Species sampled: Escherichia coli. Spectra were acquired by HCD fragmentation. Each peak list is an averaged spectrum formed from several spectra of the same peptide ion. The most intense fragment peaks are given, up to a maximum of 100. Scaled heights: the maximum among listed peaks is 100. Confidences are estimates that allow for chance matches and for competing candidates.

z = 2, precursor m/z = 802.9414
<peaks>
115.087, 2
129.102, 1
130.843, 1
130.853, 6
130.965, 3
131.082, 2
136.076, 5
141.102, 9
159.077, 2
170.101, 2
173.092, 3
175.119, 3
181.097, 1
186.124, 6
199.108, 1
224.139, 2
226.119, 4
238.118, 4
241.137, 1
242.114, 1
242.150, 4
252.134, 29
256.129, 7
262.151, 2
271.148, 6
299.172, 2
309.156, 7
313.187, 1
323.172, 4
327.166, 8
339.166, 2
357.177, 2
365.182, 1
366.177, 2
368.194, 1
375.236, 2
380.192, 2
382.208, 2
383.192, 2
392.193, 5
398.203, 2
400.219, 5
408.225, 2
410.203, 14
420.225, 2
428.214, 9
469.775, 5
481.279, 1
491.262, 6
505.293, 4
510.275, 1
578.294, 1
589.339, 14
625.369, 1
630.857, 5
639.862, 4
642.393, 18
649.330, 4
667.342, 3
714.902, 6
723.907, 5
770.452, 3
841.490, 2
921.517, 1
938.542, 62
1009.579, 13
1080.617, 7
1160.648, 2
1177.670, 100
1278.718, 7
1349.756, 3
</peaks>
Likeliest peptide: SAPATPAAPAQPGLLSR
How sure: 0.99
Lower-ranked matches: none
Modifications: none; Intensity explained: 75%; Cleavages seen: 13 of 16; Order not fixed by the main ion series: S1-A2, P12-L14
Fragment annotation: {"131.082": "a2", "159.077": "b2", "173.092": "internal AT", "175.119": "y1", "181.097": "internal TP-H2O", "199.108": "internal TP", "226.119": "internal QP", "238.118": "b3-H2O", "256.129": "b3", "262.151": "y2", "299.172": "a4", "309.156": "b4-H2O", "327.166": "b4", "368.194": "internal APAQ", "375.236": "y3", "400.219": "a5", "408.225": "internal PAAPA", "410.203": "b5-H2O", "428.214": "b5", "469.775": "y9 2+", "505.293": "y10 2+", "578.294": "b7-H2O", "589.339": "y12 2+", "625.369": "y6-NH3", "630.857": "y13-H2O 2+", "639.862": "y13 2+", "642.393": "y6", "649.330": "b8-H2O", "667.342": "b8", "714.902": "y15-H2O 2+", "723.907": "y15 2+", "770.452": "y7", "841.490": "y8", "921.517": "y9-NH3", "938.542": "y9", "1009.579": "y10", "1080.617": "y11", "1160.648": "y12-NH3", "1177.670": "y12", "1278.718": "y13", "1349.756": "y14"}